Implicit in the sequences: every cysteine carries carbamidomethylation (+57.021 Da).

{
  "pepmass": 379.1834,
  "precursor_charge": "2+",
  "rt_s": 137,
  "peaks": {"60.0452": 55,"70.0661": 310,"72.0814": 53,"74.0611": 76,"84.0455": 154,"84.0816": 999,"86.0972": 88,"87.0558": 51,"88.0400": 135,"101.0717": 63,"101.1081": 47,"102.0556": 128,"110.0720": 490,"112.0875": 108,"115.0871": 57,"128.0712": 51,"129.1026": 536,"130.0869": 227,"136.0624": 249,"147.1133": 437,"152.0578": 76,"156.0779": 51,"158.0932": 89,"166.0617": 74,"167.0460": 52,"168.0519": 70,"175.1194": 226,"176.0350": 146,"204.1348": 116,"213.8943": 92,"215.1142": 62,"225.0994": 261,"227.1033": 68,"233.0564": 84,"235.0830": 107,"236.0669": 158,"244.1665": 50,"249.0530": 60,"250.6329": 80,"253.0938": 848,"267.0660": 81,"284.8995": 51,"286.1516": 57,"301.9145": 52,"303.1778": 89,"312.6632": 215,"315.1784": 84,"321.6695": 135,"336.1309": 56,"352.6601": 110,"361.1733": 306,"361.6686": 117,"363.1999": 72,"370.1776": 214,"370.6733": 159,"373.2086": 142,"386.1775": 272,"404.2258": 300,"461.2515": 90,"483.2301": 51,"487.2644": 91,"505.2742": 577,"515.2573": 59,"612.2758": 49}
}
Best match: DHTTAGR
Assignment confidence: very high, 99%
PTMs: none
Formula: C29H48N12O12
Error: +1.0 ppm
Matched intensity: 41%
Cleavages seen: 5 of 6
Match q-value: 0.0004
From protein: Protein sel-1 homolog 1 (SEL1L, Q9UBV2)
Taxon: Homo sapiens
Stretches of unproven order: A5-G6
Fragment matches:
m/z 175.1194: y1
m/z 303.1778: y3
m/z 404.2258: y4
m/z 505.2742: y5
m/z 321.6695: y6^2
m/z 253.0938: b2
m/z 158.0932: y1-17
m/z 215.1142: y2-17
m/z 286.1516: y3-17
m/z 487.2644: y5-18
m/z 312.6632: y6-18^2
m/z 235.0830: b2-18
m/z 336.1309: b3-18
m/z 88.0400: a1
m/z 225.0994: a2
m/z 370.1776: prec-18^2
m/z 370.6733: prec-17^2
m/z 74.0611: immonium T
m/z 110.0720: immonium H
m/z 112.0875: immonium R-17

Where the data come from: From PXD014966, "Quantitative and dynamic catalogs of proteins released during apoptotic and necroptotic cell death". Derived from Homo sapiens. The sample: time: 7 h; method: label-free. Digestion was done with trypsin. Fragmentation = HCD.